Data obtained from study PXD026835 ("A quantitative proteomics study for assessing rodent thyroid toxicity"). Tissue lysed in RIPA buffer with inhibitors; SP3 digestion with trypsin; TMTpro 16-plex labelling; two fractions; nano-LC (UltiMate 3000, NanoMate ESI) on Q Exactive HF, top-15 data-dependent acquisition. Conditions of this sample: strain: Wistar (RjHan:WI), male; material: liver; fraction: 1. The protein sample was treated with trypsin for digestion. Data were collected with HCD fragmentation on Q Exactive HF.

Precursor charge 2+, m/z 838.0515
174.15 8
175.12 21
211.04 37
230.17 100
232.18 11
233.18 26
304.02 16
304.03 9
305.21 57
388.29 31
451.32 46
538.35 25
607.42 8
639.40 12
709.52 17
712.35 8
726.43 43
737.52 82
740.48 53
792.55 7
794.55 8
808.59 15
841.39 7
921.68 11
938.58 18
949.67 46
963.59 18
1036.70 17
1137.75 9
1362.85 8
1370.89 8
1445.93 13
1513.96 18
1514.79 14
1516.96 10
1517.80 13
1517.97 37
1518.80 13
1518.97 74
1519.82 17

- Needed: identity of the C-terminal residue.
  Residue: lysine (K).

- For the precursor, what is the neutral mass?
  Applying (m/z − 1.00728) × 2 yields 1674.088 Da.

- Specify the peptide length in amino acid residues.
  A total of 7 residues.

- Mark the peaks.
  y1 +K[TMTpro] (451.32) | y2 +S (538.35) | y3 +T (639.40) | y4 +S (726.43) | y6 +VI (938.58) | b1 +[TMTpro]-K[TMTpro] (737.52) | b3 +VI (949.67) | b4 +S (1036.70) | b5 +T (1137.75) | a1 (709.52) | a2 (808.59) | a3 (921.68) | cleaved tag (305.21)

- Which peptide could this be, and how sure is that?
  [TMTpro]-K[TMTpro]VISTSK[TMTpro], probability 98%

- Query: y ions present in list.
  y1, y2, y3, y4 and y6.

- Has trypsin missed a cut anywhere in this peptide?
  1 left uncut: after K1.

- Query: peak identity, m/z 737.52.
  m/z 737.52: b1, the first residue (K), charge 1+.

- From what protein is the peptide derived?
  2-iminobutanoate/2-iminopropanoate deaminase (Rida, P52759), residues 7 to 13 (shared; other genes: 2).